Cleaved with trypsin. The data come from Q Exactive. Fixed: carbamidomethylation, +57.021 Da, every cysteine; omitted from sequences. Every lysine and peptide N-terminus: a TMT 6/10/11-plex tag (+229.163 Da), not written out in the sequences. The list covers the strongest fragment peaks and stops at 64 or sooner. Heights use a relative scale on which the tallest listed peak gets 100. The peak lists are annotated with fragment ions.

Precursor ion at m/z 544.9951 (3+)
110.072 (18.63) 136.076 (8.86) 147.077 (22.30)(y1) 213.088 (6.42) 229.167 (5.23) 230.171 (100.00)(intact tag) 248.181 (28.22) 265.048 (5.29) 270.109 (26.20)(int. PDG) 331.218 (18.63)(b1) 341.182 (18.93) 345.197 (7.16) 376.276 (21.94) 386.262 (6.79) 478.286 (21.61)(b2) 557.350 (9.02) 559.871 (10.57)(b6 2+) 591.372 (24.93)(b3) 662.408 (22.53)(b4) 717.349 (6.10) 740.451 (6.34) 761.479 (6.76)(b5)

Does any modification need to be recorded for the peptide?
No modification to report.

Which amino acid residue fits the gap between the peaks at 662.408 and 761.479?
For a gap of 99.071, the match is valine (V), with residue mass 99.068.

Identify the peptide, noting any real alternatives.
1) TFIAVKPDGVQ (confident, 99%)